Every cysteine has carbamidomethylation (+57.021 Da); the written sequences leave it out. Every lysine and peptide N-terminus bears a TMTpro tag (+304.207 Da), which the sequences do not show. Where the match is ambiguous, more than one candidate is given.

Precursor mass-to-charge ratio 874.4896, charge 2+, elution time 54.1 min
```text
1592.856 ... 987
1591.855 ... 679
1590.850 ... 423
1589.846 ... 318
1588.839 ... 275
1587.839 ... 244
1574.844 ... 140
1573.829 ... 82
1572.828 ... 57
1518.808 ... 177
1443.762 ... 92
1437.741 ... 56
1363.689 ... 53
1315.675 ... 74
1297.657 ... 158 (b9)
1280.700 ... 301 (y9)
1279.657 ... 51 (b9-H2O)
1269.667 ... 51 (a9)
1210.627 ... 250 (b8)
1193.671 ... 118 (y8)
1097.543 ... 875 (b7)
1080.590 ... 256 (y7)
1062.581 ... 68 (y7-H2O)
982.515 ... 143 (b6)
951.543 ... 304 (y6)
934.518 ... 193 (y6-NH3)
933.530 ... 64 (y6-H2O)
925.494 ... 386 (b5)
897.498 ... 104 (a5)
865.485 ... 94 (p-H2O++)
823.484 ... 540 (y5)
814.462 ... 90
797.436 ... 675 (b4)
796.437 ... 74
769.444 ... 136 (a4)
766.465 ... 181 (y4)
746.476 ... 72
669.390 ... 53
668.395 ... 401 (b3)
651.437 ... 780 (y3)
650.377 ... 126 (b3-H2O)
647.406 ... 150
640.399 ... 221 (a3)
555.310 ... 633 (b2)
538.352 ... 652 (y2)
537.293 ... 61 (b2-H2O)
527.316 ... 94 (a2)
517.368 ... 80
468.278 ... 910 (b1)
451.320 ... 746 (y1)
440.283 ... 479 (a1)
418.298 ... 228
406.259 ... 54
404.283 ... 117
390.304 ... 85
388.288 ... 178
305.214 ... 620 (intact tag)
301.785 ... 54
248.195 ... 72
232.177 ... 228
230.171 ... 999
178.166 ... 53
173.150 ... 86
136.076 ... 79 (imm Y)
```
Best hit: YSLEQGDLSK
Match probability: 0.99
Elemental formula: C65[13C]14H128N14[15N]4O25
Mass error: -0.2 ppm
Matched intensity: 63%

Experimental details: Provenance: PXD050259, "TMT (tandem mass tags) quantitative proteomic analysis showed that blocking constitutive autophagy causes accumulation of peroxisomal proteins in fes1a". This sample is of Arabidopsis thaliana origin. Sample details: material: seedlings; medium: MS solid medium. Enzyme used for proteolysis: trypsin. MS2 spectra: HCD, acquired on Q Exactive HF.